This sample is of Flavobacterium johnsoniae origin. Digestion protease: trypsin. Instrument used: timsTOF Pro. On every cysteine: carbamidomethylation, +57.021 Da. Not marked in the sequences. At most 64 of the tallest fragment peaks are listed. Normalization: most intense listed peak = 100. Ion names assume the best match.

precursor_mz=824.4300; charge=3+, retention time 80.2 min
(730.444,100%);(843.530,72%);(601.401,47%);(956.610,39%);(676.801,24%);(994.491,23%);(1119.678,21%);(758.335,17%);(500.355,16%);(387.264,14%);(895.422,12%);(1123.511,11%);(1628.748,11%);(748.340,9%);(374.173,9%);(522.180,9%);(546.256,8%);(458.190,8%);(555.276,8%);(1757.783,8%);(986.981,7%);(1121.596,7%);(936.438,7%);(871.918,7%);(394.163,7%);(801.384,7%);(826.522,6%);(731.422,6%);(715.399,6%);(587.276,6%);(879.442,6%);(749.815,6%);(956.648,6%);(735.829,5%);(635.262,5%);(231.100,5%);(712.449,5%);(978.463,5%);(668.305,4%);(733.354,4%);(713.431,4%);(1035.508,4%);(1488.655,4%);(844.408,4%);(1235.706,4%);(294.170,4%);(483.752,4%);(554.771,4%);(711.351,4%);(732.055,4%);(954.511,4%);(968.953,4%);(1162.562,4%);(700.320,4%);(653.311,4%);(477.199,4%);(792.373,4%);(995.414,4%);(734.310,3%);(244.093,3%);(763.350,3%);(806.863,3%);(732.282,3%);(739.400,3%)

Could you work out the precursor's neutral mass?
2470.268 Da = 3 × (m/z − 1.00728).

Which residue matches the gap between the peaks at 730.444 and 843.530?
Observed 113.086, residue mass 113.084, matched to leucine or isoleucine (L/I).

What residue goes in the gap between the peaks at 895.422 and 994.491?
That is a gap of 99.069, so it matches valine (V) (residue mass 99.068).

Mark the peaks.
y4 500.355
y5 601.401
y6 730.444
y7 843.530
y8 956.610
y9 1119.678
y12 2+ 739.400
b2 231.100
b3 394.163
b7 895.422
b8 994.491
b9 2+ 554.771
b11 2+ 676.801
b12 2+ 758.335
b13 1628.748
b9-NH3 2+ 546.256
b12-NH3 2+ 749.815
int(NE) 244.093
int(PFE) 374.173
int(VNED) 458.190
int(NEDY) 522.180

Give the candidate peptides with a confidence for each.
TEYKPFEVNEDYLIETILVR (prob. 0.99)

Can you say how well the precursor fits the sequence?
With a calculated m/z of 824.4283, the error comes to +2.0 ppm.

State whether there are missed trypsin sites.
No missed sites.

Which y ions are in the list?
y4, y5, y6, y7, y8, y9 and y12.

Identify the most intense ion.
m/z 730.444 = y6; the last 6 residues (ETILVR), charge 1+.